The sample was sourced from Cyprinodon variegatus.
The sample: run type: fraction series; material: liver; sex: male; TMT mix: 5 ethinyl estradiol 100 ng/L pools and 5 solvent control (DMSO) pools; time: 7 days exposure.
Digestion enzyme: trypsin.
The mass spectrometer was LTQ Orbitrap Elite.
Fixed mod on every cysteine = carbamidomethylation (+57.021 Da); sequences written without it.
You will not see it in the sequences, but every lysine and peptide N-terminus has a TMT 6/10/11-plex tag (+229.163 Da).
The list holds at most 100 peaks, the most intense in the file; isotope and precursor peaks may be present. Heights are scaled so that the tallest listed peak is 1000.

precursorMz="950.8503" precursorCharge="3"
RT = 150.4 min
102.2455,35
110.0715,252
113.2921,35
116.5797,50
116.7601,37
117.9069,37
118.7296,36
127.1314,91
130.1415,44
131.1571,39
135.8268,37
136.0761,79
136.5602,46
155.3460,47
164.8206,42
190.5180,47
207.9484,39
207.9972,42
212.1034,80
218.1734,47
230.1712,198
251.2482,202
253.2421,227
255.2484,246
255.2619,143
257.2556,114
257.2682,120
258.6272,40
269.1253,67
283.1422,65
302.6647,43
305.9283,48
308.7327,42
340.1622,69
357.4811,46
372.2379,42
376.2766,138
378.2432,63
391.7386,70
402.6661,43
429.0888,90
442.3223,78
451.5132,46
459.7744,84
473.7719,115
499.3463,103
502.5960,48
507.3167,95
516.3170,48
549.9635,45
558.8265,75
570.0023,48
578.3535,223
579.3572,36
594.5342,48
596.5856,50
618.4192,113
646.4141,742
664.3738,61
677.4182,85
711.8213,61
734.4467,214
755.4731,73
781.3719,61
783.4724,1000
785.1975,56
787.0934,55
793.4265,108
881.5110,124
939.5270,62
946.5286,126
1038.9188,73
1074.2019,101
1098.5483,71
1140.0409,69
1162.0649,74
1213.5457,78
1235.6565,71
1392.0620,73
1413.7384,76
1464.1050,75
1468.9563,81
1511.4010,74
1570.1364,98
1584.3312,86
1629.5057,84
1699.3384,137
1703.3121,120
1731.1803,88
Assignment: VIGFHYLGPNAGEVTQGFGVAMK
Conf.: 99%
Mods: only the fixed ones
Elemental formula: C126[13C]8H206N30[15N]2O34S
Calculated mass: 2849.5304 Da
Cleavages seen: 13 of 22
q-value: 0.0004
From protein: thioredoxin-disulfide reductase (NADPH) (A0A3Q2C8C1)
Protein positions: 538-560
Organism: Cyprinodon variegatus
Precursor neutral mass: 2849.529 Da
Order not shown by the fragments: V1-I2, L7-G8, P9-N10, A11-G17
Fragment assignments: 110.0715 (immonium H) | 127.1314 (reporter ion) | 130.1415 (reporter ion) | 136.0761 (immonium Y) | 212.1034 (internal PN) | 230.1712 (cleaved tag) | 269.1253 (internal GPN) | 283.1422 (internal PNA) | 340.1622 (internal GPNA) | 376.2766 (y1) | 442.3223 (b2) | 473.7719 (b6^2+) | 499.3463 (b3) | 507.3167 (y2) | 558.8265 (b8^2+) | 578.3535 (y3) | 579.3572 (y3 13C) | 618.4192 (a4) | 646.4141 (b4) | 664.3738 (b10^2+) | 677.4182 (y4) | 734.4467 (y5) | 755.4731 (a5) | 783.4724 (b5) | 881.5110 (y6) | 946.5286 (b6)